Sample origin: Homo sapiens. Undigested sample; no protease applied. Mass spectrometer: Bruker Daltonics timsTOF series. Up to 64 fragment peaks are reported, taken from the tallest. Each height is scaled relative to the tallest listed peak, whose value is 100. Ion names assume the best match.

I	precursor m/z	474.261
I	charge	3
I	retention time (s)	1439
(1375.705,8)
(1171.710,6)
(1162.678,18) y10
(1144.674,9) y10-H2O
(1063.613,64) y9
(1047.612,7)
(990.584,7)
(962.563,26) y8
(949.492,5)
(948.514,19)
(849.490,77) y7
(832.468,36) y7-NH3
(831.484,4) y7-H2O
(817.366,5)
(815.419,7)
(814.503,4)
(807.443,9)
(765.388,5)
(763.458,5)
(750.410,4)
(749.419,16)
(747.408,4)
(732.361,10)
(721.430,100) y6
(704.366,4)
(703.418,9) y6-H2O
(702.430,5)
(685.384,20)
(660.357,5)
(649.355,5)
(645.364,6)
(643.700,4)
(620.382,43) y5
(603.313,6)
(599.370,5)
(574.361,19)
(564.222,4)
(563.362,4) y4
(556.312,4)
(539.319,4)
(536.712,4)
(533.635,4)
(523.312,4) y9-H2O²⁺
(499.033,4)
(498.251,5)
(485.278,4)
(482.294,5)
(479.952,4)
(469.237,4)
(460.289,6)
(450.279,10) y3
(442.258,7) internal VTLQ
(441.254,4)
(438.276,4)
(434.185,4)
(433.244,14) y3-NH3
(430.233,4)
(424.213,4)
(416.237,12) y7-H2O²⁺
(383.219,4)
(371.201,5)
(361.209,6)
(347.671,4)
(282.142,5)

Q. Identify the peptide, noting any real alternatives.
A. EEVTLQTGIKRF - very strong

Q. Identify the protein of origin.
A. Methionine synthase (MTR, Q99707), residues 130 to 141.

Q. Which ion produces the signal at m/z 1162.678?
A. The annotation at m/z 1162.678 is y10, which stands for the last 10 residues (VTLQTGIKRF), charge 1+.

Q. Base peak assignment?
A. Identity of m/z 721.430: y6 - the last 6 residues (TGIKRF), charge 1+.

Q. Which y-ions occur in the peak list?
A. y3, y4, y5, y6, y7, y8, y9 and y10.